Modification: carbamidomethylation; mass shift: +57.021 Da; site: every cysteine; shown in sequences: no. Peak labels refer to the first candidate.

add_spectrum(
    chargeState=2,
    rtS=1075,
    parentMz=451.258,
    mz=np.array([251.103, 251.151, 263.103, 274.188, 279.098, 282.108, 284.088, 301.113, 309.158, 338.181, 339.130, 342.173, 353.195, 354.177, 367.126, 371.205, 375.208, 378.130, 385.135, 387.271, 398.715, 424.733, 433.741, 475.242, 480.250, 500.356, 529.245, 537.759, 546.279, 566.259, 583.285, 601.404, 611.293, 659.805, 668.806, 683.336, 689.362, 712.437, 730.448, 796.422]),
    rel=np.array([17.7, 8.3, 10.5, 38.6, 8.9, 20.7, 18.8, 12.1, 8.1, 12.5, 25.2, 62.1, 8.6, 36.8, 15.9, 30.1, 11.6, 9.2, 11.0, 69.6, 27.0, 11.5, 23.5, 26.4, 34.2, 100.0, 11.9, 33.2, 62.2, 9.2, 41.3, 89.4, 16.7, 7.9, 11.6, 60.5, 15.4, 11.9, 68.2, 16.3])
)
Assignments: y4 (500.356); y5 (601.404); y3 (387.271); y6 (730.448); y2 (274.188); b3-NH3 (284.088); b3 (301.113); y6-H2O (712.437); b4-NH3 (385.135)
Leading candidate: GNETLLVR
Certainty: 99%
PTMs: none; Formula: C38H68N12O13; Explained intensity: 38%; Backbone bonds with an ion: 5 of 7; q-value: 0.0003; Protein: Rhs element Vgr family protein (MXAN_4800, Q1D312); Organism: Myxococcus xanthus; Residues whose order the peaks leave open: G1-N2, V7-R8
Probable second peptide in the scan: KGQGPDFDYLHAHYR/4 at m/z 451.72, with y2 (338.181); b4 (371.205); y3 (475.242); y4 (546.279); b6 (583.285); y5 (683.336); y6 (796.422)

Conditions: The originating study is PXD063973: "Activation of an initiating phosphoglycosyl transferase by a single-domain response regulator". Source species: Myxococcus xanthus DK 1622. enzyme=trypsin. Acquisition details: instrument Orbitrap Exploris 480, fragmentation HCD.